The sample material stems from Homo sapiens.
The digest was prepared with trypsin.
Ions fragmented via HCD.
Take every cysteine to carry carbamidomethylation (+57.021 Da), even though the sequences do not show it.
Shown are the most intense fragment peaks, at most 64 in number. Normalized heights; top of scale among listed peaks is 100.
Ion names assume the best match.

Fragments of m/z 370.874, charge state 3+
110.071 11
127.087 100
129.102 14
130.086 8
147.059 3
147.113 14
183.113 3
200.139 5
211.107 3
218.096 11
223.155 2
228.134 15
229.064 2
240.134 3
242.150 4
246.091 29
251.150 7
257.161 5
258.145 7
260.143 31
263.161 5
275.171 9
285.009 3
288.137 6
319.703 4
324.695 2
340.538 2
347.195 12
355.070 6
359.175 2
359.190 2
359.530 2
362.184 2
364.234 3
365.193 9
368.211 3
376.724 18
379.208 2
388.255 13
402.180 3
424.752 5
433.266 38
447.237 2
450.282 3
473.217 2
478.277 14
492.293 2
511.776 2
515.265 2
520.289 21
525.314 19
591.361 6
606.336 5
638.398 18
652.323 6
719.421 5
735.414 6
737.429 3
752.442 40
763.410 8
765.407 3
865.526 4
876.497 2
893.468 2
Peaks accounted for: 752.442: y6; 433.266: y7(2+); 246.091: b2; 525.314: y4; 638.398: y5; 376.724: y6(2+); 228.134: int(IN); 478.277: int(INLH); 147.113: y1; 129.102: y1-18; 388.255: y3; 110.071: H immonium; 218.096: a2; 275.171: y2; 365.193: int(NLH); 130.086: y1-17; 258.145: y2-17; 251.150: int(LH); 735.414: y6-17; 424.752: y7-17(2+); 257.161: y2-18; 263.161: y4(2+); 200.139: int(IN-28); 865.526: y7; 319.703: y5(2+); 242.150: int(IQ); 364.234: int(LHI); 368.211: y6-17(2+); 223.155: int(LH-28); 379.208: int(HIQ); 492.293: int(LHIQ); 362.184: b6(2+); 359.175: b3; 473.217: b4
Possible identities: {"[+43.0058]-AMINLHIQK": "99%"}
Chemical formula: C48H83N15O13S
Matched intensity: 58%
Bond coverage: 7 of 8
Taxon: Homo sapiens
Precursor neutral mass: 1109.600 Da
Stretches of unproven order: A1-M2